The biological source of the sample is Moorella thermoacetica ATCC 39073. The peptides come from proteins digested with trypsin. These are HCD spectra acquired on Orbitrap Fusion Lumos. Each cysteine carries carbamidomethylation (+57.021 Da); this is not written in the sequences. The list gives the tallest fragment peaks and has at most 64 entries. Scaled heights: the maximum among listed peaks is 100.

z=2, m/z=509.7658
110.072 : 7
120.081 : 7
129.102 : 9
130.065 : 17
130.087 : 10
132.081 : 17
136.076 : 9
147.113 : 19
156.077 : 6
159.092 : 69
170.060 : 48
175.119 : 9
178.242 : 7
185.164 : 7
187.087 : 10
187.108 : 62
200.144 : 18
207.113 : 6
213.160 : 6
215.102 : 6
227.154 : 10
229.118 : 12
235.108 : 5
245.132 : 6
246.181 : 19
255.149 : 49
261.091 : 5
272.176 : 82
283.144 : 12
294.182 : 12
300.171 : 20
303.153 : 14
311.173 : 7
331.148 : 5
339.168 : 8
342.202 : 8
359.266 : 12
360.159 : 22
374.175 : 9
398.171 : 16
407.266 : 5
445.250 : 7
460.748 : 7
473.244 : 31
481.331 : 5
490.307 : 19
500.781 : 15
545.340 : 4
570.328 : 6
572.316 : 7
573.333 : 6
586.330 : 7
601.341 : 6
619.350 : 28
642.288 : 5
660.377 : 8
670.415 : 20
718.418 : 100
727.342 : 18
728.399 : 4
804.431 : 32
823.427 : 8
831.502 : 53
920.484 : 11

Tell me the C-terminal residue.
Lysine, symbol K.

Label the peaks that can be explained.
y1 147.113
y2 294.182
y3 407.266
y4 570.328
y6 804.431
b2 215.102
y1-H2O 129.102
y1-NH3 130.087
a2 187.108
imm F 120.081
imm Y 136.076

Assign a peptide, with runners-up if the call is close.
{"DVSFYIFK": 0.99}
Likely co-fragmented peptide: WLVEMLVK (2+), giving y2 246.181, b2 300.171, y3 359.266, y4 490.307, y5 619.350, y6 718.418, y7 831.502